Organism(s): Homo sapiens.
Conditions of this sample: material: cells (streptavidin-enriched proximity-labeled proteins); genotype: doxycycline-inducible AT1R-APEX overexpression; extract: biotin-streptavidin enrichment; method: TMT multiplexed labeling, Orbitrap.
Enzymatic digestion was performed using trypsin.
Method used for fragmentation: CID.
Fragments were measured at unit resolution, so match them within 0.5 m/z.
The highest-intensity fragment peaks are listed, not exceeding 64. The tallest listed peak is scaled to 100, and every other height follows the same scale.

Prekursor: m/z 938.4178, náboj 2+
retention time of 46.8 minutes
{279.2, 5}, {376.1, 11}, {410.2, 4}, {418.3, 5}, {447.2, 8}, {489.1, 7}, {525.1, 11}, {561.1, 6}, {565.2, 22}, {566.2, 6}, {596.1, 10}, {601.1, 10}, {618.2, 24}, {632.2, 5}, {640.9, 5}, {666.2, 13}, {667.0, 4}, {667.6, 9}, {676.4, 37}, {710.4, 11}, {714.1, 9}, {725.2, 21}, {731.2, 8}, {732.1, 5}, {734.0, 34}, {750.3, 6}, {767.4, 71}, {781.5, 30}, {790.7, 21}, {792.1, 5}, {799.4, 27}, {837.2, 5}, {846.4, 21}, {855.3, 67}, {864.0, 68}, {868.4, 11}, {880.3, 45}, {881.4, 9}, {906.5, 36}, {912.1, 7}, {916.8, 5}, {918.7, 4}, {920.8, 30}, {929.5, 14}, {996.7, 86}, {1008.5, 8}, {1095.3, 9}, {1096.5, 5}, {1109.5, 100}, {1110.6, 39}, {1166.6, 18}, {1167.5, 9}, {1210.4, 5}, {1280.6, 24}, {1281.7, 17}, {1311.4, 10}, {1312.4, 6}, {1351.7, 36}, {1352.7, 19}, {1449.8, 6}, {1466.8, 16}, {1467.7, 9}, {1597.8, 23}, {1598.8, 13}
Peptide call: [+229.1629]-STFTDSQLGNADMEM (very strong)
Modified residues: a TMT 6/10/11-plex tag on the N-terminus; Formula: C74[13C]4H123N18[15N]O30S2; Calculated monoisotopic mass: 1874.8229 Da; Error: -1.0 ppm; Intensity explained: 59%; Organism: Homo sapiens; Order not fixed by the main ion series: S1-T2, E14-M15
Explained peaks: {"279.2": "y2", "410.2": "y3", "418.3": "b2", "525.1": "y4", "565.2": "b3", "566.2": "b3 13C", "596.1": "y5", "666.2": "b4", "710.4": "y6", "750.3": "y7-NH3", "767.4": "y7", "781.5": "b5", "868.4": "b6", "880.3": "y8", "881.4": "y8 13C", "929.5": "p-H2O(2+)", "996.7": "b7", "1008.5": "y9", "1095.3": "y10", "1096.5": "y10 13C", "1109.5": "b8", "1110.6": "b8 13C", "1166.6": "b9", "1167.5": "b9 13C", "1210.4": "y11", "1280.6": "b10", "1281.7": "b10 13C", "1311.4": "y12", "1312.4": "y12 13C", "1351.7": "b11", "1352.7": "b11 13C", "1449.8": "b12-NH3", "1466.8": "b12", "1467.7": "b12 13C", "1597.8": "b13", "1598.8": "b13 13C"}